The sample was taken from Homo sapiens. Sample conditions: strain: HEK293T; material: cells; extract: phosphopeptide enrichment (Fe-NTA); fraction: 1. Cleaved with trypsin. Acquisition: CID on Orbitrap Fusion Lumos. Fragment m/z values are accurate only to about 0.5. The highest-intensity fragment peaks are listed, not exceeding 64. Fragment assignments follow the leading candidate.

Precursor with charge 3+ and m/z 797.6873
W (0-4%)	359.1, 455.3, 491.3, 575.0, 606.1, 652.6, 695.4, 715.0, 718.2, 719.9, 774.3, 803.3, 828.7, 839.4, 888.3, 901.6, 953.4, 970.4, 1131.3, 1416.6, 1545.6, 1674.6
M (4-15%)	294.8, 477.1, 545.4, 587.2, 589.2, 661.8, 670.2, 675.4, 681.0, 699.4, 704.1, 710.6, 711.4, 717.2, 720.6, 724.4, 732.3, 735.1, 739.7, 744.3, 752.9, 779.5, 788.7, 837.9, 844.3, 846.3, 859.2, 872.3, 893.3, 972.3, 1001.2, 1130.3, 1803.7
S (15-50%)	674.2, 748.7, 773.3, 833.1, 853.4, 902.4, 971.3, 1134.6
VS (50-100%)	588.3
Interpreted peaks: [(294.8, "y3++"), (359.1, "b1"), (491.3, "y2"), (545.4, "b3"), (588.3, "y3"), (589.2, "y3 iso1"), (661.8, "y9-H3PO4++"), (674.2, "b4"), (675.4, "b4 iso1"), (699.4, "y4-H2O"), (710.6, "y9++"), (717.2, "y4"), (718.2, "y4 iso1"), (724.4, "b11-H3PO4++"), (773.3, "b11++"), (788.7, "b12-H3PO4++"), (837.9, "b12++"), (844.3, "a6"), (846.3, "y5"), (853.4, "b13-H3PO4++"), (859.2, "y12++"), (872.3, "b6"), (893.3, "b13-H2O++"), (902.4, "b13++"), (953.4, "b7-H2O"), (971.3, "b7"), (972.3, "b7 iso1"), (1134.6, "b8"), (1416.6, "b10"), (1545.6, "b11"), (1674.6, "b12"), (1803.7, "b13")]
Rank 1: [TMT6plex]-EGEEPTVYS[Phospho]DEEEPK[TMT6plex]D - 99%
Bonds covered: 11 of 15
Taxon: Homo sapiens
Precursor neutral mass: 2390.040 Da
Order not fixed by the main ion series: G2-E3, P5-T6, S9-D10, K15-D16